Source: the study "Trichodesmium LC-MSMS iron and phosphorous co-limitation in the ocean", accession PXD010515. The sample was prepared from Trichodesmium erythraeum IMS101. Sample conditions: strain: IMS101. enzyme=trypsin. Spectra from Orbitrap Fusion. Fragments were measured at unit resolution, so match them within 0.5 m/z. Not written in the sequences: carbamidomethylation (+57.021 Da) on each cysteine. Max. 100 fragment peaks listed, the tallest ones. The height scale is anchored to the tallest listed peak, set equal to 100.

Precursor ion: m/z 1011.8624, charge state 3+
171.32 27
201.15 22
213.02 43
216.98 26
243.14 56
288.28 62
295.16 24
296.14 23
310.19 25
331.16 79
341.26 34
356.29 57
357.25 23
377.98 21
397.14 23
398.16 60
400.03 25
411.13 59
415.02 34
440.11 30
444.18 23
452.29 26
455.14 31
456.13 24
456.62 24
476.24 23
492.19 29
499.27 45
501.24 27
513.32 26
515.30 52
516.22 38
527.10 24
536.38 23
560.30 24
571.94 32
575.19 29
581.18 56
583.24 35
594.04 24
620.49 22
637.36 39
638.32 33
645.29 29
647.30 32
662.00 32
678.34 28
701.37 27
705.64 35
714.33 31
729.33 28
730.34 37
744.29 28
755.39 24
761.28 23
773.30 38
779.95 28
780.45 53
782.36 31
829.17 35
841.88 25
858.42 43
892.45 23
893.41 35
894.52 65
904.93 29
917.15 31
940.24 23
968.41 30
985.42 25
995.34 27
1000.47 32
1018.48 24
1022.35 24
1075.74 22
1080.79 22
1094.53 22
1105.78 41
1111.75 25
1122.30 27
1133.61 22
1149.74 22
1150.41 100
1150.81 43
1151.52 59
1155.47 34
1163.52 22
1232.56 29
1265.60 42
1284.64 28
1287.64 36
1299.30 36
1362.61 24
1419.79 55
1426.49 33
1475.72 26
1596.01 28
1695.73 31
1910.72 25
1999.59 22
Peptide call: QNILNTNLLVTDTDNTIEEITYNLIR
Est. probability: 0.90
Modified residues: none; Molecular formula: C131H217N35O47; Monoisotopic mass: 3032.5666 Da; Precursor error: -0.4 ppm; Explained intensity: 16%; Bond coverage: 9 of 25; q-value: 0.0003
Annotation: 201.15: y3(2+); 243.14: b2; 288.28: y2; 356.29: b3; 452.29: b4-17; 515.30: y4; 583.24: b5; 678.34: y5; 780.45: b7-18; 892.45: y7; 1133.61: y9-17; 1150.41: y9